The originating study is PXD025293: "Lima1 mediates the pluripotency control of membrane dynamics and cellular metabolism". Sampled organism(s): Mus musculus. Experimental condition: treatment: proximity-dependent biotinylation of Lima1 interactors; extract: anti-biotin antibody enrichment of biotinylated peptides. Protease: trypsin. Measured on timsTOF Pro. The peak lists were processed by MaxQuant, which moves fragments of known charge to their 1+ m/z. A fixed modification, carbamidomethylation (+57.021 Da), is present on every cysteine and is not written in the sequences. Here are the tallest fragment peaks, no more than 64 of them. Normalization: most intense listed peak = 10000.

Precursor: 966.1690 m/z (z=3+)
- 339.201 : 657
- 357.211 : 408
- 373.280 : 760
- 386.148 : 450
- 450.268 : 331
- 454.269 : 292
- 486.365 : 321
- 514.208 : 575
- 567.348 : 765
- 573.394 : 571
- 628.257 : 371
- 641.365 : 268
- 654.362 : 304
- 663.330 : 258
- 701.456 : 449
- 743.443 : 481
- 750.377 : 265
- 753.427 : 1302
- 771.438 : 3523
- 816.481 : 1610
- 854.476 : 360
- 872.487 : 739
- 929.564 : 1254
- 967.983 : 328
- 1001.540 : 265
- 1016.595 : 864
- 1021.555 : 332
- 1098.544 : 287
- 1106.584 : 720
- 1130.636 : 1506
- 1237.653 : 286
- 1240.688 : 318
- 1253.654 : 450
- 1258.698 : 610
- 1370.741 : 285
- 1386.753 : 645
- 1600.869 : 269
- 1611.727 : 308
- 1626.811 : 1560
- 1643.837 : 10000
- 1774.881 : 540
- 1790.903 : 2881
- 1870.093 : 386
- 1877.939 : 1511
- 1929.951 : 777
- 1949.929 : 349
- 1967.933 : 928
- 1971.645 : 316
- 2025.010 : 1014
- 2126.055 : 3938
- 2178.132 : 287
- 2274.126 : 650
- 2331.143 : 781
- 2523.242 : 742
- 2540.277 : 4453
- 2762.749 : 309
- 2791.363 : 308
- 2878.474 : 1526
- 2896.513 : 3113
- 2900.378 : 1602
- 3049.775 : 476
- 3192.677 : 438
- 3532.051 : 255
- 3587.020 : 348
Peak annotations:
ion	m/z
y3 +LLK	373.280
y4 +I	486.365
y5 +S	573.394
y6 +Q	701.456
y7 +D	816.481
y8 +L	929.564
y9 +S	1016.595
y10 +N	1130.636
y11 +Q	1258.698
y12 +Q	1386.753
y14 +PC	1643.837
y15 +F	1790.903
y16 +S	1877.939
y17 +F	2025.010
y18 +T	2126.055
y22	2540.277
b4	357.211
b5 +P	454.269
b6 +L	567.348
b8 +GF	771.438
b9 +T	872.487
b11 +FS	1106.584
b12 +F	1253.654
b18	1967.933
y11-H2O	1240.688
y14-NH3	1626.811
y22-NH3	2523.242
b4-H2O	339.201
b8-H2O	753.427
b9-H2O	854.476
b10-H2O	1001.540
b18-H2O	1949.929
a8	743.443
int(PCQ)	386.148
int(PCQQ)	514.208
Peptide candidates:
* GVSLPLGFTFSFPCQQNSLDQSILLK [0.99]
Mods: only the fixed ones | Elemental formula: C132H206N32O39S | Monoisotopic mass: 2895.4841 Da | Measured neutral mass: 2895.485 Da